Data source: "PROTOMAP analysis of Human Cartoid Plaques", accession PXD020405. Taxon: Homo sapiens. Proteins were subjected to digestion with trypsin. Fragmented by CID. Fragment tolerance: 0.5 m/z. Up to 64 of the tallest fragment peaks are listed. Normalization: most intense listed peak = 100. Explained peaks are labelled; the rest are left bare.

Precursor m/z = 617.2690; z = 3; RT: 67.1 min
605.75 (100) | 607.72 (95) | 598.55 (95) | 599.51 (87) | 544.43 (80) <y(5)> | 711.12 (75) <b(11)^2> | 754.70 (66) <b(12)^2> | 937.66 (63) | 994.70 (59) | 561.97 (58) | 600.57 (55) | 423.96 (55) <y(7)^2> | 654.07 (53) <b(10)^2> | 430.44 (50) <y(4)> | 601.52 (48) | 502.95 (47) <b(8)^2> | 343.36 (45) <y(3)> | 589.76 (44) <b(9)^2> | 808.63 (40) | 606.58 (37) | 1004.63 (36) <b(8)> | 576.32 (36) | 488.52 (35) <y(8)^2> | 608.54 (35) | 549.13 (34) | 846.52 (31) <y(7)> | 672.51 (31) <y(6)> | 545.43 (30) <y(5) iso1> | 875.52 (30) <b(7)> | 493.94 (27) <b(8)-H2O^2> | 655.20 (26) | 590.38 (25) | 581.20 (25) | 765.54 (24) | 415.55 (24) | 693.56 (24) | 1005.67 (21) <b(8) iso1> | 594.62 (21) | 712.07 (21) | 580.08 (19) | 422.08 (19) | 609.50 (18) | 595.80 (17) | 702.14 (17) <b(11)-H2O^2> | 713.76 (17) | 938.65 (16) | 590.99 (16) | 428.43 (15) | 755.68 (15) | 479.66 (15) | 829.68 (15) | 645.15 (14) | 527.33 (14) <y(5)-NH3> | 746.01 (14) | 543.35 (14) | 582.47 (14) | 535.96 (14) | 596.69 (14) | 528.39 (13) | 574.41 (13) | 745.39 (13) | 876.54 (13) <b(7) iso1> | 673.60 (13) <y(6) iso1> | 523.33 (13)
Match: TTC[Carbamidomethyl]HDFLEC[Propionamide]QNSPAR
Confidence: 0.40
Alternatives: something unlisted 0.60
Neutral mass: 1848.785 Da